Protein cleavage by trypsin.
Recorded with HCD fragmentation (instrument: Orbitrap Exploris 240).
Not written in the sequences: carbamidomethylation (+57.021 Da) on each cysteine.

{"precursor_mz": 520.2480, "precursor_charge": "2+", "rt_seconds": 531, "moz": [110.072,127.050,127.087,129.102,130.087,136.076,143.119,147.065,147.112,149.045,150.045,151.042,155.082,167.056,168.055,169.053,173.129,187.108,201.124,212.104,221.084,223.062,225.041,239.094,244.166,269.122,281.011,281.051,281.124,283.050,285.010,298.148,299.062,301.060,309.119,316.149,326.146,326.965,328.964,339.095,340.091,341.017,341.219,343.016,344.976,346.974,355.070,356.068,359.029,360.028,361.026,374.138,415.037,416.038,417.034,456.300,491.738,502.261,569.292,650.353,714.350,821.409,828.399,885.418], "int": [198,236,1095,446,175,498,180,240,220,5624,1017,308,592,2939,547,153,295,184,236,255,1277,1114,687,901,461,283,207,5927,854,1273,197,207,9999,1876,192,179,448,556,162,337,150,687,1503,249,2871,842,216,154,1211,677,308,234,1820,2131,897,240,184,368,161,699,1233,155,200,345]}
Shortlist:
1. GPGNPM[Oxidation]EPPK, probability 90%
Modifications: oxidation on M6
Chemical formula: C44H70N12O15S
Monoisotopic mass: 1038.4804 Da
Error: +1.0 ppm
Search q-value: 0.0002
Observed mass: 1038.481 Da
Residues whose order the peaks leave open: P5-E7
Interpreted peaks:
- 127.09: a2
- 129.10: y1-18
- 130.09: y1-17
- 147.11: y1
- 155.08: b2
- 212.10: b3
- 244.17: y2
- 309.12: b4-17
- 326.15: b4
- 341.22: y3
- 491.74: y9^2+
- 650.35: y6-64
- 714.35: y6
- 828.40: y7
- 885.42: y8